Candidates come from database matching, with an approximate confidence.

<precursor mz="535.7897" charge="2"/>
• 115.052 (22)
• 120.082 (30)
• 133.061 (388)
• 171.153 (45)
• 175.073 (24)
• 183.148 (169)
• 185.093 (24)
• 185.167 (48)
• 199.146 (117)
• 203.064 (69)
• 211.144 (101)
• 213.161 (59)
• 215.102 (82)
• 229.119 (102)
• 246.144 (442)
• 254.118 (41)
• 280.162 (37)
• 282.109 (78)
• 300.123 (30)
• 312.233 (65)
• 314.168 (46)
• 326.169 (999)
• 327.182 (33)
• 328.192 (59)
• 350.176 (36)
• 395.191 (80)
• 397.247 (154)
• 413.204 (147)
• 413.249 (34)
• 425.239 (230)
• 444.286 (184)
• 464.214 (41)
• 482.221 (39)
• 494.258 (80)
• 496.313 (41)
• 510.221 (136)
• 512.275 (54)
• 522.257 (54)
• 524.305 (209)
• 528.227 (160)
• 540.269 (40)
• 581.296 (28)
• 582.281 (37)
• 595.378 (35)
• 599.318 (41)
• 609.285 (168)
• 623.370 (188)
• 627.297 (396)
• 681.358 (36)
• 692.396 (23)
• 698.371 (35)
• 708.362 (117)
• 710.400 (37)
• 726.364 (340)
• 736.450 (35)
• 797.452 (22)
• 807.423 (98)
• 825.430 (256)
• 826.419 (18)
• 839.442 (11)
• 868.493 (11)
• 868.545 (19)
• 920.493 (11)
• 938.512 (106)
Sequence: DSPLDVVVIN (prob. 99%)
Chemical formula: C47H79N11O17
Calculated monoisotopic mass: 1069.5655 Da
Explained intensity: 80%
Backbone bonds with an ion: 8 of 9
Precursor neutral mass: 1069.565 Da
Peptide ends: one end was not made by the enzyme
Matched peaks: y1 133.061, a2 175.073, internal PL-CO 183.148, internal SP 185.093, b2 203.064, internal PL 211.144, internal VI 213.161, internal DV 215.102, y2-NH3 229.119, y2 246.144, b3-H2O 282.109, b3 300.123, internal DVV 314.168, internal PLD 326.169, y3-NH3 328.192, b4-H2O 395.191, b4 413.204, internal PLDV 425.239, y4 444.286, b5-H2O 510.221, internal PLDVV 524.305, b5 528.227, b6-H2O 609.285, internal PLDVVV 623.370, b6 627.297, a7 698.371, b7-H2O 708.362, b7 726.364, b8-H2O 807.423, b8 825.430, b9-H2O 920.493, b9 938.512

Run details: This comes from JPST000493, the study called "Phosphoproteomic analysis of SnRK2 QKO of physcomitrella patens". Sample conditions: organism: Physcomitrella patens. Digestion was done with trypsin. Analysis was carried out on TripleTOF 5600.